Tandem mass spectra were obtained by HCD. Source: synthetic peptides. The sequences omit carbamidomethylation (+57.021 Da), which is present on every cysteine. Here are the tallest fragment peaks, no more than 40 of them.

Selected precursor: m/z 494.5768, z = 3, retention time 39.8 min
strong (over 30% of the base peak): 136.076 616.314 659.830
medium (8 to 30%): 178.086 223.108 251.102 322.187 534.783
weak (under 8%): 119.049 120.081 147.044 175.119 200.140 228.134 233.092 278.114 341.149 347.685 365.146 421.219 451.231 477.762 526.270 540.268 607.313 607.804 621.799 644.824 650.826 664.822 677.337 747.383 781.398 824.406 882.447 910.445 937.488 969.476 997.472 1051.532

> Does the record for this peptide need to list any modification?
No.

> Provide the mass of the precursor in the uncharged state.
In daltons, 1480.709, from (m/z − 1.00728) × 3.

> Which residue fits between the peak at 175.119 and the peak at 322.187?
A residue mass of 147.068, that of phenylalanine (F), matches the observed gap of 147.068.

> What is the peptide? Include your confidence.
YSYNLFSREFR - 99%

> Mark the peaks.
[(659.830, "y10(2+)"), (136.076, "Imm-Y"), (616.314, "y9(2+)"), (223.108, "a2"), (534.783, "y8(2+)"), (322.187, "y2"), (251.102, "b2"), (477.762, "y7(2+)"), (650.826, "y10-H2O(2+)"), (175.119, "y1"), (421.219, "y6(2+)"), (824.406, "y6-NH3"), (677.337, "y5-NH3"), (278.114, "int YN"), (526.270, "y8-NH3(2+)"), (607.804, "y9-NH3(2+)"), (365.146, "int SYN"), (937.488, "y7-NH3"), (1051.532, "y8-NH3"), (233.092, "b2-H2O"), (347.685, "y5(2+)"), (200.140, "int NL-CO"), (607.313, "y9-H2O(2+)"), (120.081, "Imm-F"), (451.231, "y3"), (228.134, "int NL")]